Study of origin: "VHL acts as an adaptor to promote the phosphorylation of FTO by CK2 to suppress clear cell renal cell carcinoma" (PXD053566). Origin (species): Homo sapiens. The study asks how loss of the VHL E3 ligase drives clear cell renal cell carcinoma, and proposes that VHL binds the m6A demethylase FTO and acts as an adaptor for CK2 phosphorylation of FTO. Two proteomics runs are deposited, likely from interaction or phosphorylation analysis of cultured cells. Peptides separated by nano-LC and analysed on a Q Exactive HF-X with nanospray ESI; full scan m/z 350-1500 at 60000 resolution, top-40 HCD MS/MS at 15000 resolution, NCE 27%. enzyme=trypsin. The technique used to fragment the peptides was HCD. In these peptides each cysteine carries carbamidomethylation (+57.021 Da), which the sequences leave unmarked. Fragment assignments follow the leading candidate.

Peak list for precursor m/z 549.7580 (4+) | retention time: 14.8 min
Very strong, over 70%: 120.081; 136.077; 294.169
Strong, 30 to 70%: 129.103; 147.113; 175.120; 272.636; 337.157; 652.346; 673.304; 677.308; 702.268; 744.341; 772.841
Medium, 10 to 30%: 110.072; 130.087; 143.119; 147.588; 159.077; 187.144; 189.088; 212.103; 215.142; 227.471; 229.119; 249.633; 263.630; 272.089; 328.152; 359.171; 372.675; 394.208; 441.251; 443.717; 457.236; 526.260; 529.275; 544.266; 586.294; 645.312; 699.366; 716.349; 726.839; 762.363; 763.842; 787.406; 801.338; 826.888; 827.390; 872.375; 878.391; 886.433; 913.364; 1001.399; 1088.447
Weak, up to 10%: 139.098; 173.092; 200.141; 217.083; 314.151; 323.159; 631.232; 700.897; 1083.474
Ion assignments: 147.113: y1 +K; 441.251: y3 +FF; 652.346: y5 +PN; 677.308: y11(2+); 726.839: y12(2+) +V; 762.363: y13(2+) +A; 826.888: y14(2+) +E; 294.169: b2 +RH; 147.588: b2(2+); 457.236: b3 +Y; 229.119: b3(2+); 544.266: b4 +S; 272.636: b4(2+); 673.304: b5 +E; 337.157: b5(2+); 744.341: b6 +A; 372.675: b6(2+); 772.841: b13(2+); 878.391: b15(2+) +PN; 129.103: y1-18; 130.087: y1-17; 526.260: b4-18; 263.630: b4-18(2+); 328.152: b5-18(2+); 763.842: b13-18(2+); 645.312: a5; 716.349: a6; 189.088: int(SE-28); 212.103: int(PN); 217.083: int(SE); 359.171: int(PNF); 110.072: Imm-H; 120.081: Imm-F; 136.077: Imm-Y; 827.390: y14(2+) isotope
First choice: RHYSEAVADREDDPNFFK (0.99)
Matched intensity: 69%; Backbone bonds with an ion: 9 of 17; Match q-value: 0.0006; Source protein: Glutamate dehydrogenase 1, mitochondrial (GLUD1, P00367); Position in protein: 51-68; Protein's organism: Homo sapiens; Stretches of unproven order: R1-H2, A8-D13, P14-N15